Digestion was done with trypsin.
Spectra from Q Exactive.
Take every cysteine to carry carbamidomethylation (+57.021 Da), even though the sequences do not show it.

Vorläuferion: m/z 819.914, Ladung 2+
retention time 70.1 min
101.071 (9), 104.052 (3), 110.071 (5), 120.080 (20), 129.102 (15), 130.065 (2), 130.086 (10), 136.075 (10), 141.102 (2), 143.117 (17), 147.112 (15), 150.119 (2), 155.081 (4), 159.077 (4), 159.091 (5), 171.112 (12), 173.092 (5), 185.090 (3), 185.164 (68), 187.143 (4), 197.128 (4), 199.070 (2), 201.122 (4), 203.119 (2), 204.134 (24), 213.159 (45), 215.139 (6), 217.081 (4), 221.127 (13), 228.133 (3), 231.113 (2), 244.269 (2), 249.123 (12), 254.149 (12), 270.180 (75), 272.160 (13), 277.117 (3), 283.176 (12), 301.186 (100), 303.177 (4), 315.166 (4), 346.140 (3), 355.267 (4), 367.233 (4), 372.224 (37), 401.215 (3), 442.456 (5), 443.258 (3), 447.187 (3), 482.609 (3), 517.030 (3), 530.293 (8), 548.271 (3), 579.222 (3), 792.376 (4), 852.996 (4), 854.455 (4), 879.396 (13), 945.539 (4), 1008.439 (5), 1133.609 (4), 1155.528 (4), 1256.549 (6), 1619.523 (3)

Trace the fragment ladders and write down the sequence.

For precursor m/z 819.914 and charge 2+: neutral mass 1637.813 Da.

From the C-terminus, the y series, with water plus one proton (19.018) as its origin:
y1 147.112: +128.094 = K
y2 204.134: +57.022 = G
y3 301.186: +97.052 = P
y4 372.224: +71.038 = A
y5 443.258: +71.034 = A
y6 530.293: +87.035 = S
y8 792.376: +262.083 = a gap that may be D + F, or M + M (this step gives no order)
y9 879.396: +87.020 = S
y10 1008.439: +129.043 = E
y12 1256.549: +248.110 = a gap that may be F + T (this step gives no order)
Difference between MH+ and the last y ion: 382.27 = residues left unassigned

b ladder from the N-terminus, baseline proton = 1.007:
b2 213.159: +212.152 = a gap that may be L/I + V (this step gives no order)
b3 270.180: +57.021 = G

Between the cleavages of b 270.180 and y 1256.549, by the precursor mass: 113.10 = L/I

Putting the steps together: [212.152 Da]GL[248.110 Da]ES[262.083 Da]SAAPGK. This is not a full sequence. L = Leu or Ile.

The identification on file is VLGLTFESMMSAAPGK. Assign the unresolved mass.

- VL: calculated 212.152, observed 212.152
- TF: calculated 248.116, observed 248.110
- MM: calculated 262.081, observed 262.083
Peptide mass: 1637.816 Da (calculated).

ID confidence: secure, 99%
Peak assignments:
147.112 y_1
204.134 y_2
301.186 y_3
372.224 y_4
443.258 y_5
530.293 y_6
792.376 y_8
879.396 y_9
1008.439 y_10
1155.528 y_11
1256.549 y_12
213.159 b_2
270.180 b_3
129.102 y_1-18
130.086 y_1-17
283.176 y_3-18
185.164 a_2
143.117 int LG-28
155.081 int PG
159.077 int SA
171.112 int LG
187.143 int LT-28
197.128 int LT-18
199.070 int ES-18
215.139 int LT
217.081 int ES
221.127 int TF-28
231.113 int TF-18
249.123 int TF
254.149 int GLT-18
272.160 int GLT
277.117 int FE
104.052 imm(M)
120.080 imm(F)